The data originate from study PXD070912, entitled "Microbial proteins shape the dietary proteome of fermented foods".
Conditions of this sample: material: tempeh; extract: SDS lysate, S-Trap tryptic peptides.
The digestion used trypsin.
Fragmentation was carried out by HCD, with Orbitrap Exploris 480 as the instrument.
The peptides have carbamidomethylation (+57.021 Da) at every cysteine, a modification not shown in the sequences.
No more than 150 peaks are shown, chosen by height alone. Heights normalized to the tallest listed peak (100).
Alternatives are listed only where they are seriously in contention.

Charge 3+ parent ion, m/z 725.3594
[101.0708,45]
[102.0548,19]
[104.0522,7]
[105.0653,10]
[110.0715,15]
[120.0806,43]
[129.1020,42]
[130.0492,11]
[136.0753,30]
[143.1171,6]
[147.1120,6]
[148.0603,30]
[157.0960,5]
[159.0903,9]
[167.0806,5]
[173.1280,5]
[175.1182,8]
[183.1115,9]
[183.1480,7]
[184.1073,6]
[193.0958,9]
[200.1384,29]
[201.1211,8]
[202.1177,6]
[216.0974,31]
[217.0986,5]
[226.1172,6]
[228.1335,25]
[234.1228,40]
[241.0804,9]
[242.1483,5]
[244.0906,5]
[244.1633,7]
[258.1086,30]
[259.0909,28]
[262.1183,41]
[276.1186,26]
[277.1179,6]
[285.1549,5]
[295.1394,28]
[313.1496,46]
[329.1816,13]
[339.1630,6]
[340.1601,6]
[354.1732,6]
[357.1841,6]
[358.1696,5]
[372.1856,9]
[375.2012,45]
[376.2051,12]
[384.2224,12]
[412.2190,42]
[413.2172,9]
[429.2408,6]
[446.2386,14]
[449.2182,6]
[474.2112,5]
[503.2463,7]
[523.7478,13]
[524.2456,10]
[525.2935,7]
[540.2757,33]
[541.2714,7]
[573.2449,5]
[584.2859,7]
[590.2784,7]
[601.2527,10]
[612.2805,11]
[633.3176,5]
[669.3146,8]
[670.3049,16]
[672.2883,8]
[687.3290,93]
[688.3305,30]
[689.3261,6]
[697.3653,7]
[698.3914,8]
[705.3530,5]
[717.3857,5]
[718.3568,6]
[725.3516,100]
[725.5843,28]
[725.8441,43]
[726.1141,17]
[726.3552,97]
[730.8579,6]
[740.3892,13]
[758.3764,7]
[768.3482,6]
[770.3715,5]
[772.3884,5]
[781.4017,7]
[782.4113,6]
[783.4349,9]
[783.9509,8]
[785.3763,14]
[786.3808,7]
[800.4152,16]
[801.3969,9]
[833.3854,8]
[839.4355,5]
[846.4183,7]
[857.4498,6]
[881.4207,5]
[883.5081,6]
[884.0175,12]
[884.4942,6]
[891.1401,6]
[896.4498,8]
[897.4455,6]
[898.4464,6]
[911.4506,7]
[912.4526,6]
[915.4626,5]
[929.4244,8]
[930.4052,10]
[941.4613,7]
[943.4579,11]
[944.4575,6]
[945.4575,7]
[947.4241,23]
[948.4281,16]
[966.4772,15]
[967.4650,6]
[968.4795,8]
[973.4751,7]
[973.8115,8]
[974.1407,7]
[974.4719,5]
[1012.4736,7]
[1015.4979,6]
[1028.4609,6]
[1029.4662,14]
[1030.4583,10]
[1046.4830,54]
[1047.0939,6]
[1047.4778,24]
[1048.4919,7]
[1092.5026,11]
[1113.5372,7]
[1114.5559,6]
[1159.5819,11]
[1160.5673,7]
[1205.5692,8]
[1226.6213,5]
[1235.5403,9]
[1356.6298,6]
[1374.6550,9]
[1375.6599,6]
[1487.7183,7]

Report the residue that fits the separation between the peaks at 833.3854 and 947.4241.
The separation is 114.0387, consistent with asparagine (N) at residue mass 114.0429.

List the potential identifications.
NFLAGSQDNVISQIPSQVQE
P(correct): 0.99

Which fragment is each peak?
148.06	y1
276.12	y2
503.25	y4
590.28	y5
687.33	y6
800.42	y7
1015.50	y9
262.12	b2
375.20	b3
446.24	b4
718.36	b7
833.39	b8
947.42	b9
1046.48	b10
1159.58	b11
1374.66	b13
130.05	y1-H2O
258.11	y2-H2O
259.09	y2-NH3
573.24	y5-NH3
669.31	y6-H2O
670.30	y6-NH3
911.45	y8-NH3
1029.47	b10-NH3
234.12	a2
173.13	int. IS-CO
183.11	int. IS-H2O
200.14	int. QV-CO
201.12	int. IS
216.10	int. SQ
228.13	int. QV
242.15	int. QI
244.09	int. QD
295.14	int. PSQ-H2O
313.15	int. PSQ
329.18	int. ISQ
412.22	int. PSQV
540.28	int. PSQVQ
101.07	imm Q
102.05	imm E
120.08	imm F
217.10	int. SQ isotope
376.21	b3 isotope
688.33	y6 isotope
912.45	y8-NH3 isotope
948.43	b9 isotope
1047.48	b10 isotope
1375.66	b13 isotope